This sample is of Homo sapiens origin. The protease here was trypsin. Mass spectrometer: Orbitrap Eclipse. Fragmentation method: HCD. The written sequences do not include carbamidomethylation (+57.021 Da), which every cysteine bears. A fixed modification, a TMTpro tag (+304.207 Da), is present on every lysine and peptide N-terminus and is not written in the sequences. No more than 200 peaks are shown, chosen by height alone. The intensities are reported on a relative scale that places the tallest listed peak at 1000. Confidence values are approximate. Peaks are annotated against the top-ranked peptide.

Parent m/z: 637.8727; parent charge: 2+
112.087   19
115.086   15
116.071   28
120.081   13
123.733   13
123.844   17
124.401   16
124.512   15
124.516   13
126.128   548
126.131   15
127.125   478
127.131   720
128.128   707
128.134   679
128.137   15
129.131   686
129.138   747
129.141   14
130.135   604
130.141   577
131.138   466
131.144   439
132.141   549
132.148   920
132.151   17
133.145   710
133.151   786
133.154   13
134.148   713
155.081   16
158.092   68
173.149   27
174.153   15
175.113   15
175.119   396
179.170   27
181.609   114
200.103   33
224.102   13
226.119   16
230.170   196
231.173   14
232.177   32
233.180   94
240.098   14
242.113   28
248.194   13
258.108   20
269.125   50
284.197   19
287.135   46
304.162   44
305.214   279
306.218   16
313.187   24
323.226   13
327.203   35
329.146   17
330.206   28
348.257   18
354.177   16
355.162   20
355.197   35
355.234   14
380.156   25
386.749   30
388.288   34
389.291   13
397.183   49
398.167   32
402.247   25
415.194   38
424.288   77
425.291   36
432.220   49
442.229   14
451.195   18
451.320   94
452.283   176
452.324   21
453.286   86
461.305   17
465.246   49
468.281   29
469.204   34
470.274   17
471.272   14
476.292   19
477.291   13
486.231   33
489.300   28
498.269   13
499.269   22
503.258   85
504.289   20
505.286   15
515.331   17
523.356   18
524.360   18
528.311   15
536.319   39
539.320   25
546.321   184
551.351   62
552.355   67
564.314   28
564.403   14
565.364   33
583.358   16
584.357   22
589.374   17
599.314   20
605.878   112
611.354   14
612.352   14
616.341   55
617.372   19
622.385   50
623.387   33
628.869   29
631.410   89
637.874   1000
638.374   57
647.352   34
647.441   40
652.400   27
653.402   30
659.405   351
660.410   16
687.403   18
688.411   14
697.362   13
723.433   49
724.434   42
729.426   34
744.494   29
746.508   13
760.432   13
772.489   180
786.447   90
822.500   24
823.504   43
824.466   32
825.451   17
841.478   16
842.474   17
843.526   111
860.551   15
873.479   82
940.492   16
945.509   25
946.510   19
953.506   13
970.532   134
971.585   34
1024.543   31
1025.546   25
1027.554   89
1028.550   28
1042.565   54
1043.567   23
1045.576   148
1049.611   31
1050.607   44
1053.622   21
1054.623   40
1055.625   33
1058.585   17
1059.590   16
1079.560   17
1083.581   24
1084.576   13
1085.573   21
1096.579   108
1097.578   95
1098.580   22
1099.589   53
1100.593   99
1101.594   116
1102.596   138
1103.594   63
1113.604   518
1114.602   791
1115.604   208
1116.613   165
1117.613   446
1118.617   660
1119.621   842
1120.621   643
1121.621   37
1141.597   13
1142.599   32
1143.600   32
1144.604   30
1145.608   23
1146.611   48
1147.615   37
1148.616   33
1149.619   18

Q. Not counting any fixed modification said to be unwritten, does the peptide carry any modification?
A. The answer is no.

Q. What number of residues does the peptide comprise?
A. It has 9 residues.

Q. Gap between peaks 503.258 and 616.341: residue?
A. The separation is 113.083, consistent with leucine or isoleucine (L/I) at residue mass 113.084.

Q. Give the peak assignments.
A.
112.087	Imm-R-NH3
126.128	reporter ion
126.131	reporter ion
127.125	reporter ion
127.131	reporter ion
128.128	reporter ion
128.134	reporter ion
128.137	reporter ion
129.131	reporter ion
129.138	reporter ion
129.141	reporter ion
130.135	reporter ion
130.141	reporter ion
131.138	reporter ion
131.144	reporter ion
132.141	reporter ion
132.148	reporter ion
132.151	reporter ion
133.145	reporter ion
133.151	reporter ion
133.154	reporter ion
134.148	reporter ion
158.092	y1-NH3+
175.119	y1+
284.197	internal-GLL
287.135	y2-NH3+
304.162	y2+
305.214	intact tag
306.218	intact tag M+1
313.187	internal-LAQ
329.146	internal-AQE
355.234	internal-GLLA
415.194	y3-NH3+
432.220	y3+
442.229	internal-LAQE
461.305	a2+
486.231	y4-NH3+
489.300	b2+
503.258	y4+
528.311	b3-H2O+
546.321	b3+
599.314	y5-NH3+
616.341	y5+
628.869	p-H2O++
631.410	a4+
637.874	p++
638.374	p++ M+1
659.405	b4+
660.410	b4+ M+1
729.426	y6+
744.494	a5+
772.489	b5+
786.447	y7+
843.526	b6+
873.479	y8+
971.585	b7+

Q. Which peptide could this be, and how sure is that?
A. PSGLLAQER - 99%

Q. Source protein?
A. Thyroid hormone receptor-associated protein 3 (THRAP3, Q9Y2W1), residues 583 to 591.

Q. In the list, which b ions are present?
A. b2, b3, b4, b5, b6 and b7.

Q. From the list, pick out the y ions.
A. y1, y2, y3, y4, y5, y6, y7 and y8.